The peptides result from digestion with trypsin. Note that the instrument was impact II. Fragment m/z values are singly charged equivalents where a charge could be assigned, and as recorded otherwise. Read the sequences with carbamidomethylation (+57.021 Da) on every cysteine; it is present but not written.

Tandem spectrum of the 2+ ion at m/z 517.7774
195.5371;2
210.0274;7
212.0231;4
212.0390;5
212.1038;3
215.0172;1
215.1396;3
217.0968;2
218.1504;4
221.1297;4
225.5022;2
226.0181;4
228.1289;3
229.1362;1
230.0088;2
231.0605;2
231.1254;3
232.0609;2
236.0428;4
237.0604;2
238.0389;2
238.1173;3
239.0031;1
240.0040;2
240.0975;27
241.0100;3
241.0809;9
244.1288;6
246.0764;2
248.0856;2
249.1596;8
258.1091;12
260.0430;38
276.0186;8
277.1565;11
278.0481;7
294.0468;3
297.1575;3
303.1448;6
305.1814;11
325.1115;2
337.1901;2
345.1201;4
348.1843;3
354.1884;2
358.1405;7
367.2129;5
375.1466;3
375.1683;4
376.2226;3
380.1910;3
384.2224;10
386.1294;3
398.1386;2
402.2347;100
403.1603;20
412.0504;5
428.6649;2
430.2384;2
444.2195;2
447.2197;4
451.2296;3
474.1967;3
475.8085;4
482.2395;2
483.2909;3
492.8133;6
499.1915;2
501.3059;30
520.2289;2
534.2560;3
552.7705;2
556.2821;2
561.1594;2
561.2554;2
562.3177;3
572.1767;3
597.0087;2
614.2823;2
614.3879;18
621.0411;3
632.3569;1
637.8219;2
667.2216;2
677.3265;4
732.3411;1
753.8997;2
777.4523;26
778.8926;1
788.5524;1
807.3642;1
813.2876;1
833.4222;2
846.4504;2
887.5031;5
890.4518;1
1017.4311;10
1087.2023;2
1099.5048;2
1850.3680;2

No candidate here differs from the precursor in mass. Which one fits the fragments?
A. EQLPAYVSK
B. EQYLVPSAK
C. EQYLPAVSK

B
Matched b and y ions stand at 2 for A, 8 for B and 5 for C.

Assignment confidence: very high, 99%
Fragment annotation: 218.1504 y2, 240.0975 b2-H2O, 241.0809 b2-NH3, 249.1596 int. YL-CO, 258.1091 b2, 277.1565 int. YL, 305.1814 y3, 376.2226 int. YLV, 384.2224 y4-H2O, 402.2347 y4, 403.1603 b3-H2O, 483.2909 y5-H2O, 501.3059 y5, 534.2560 b4, 614.3879 y6, 777.4523 y7, 887.5031 y8-H2O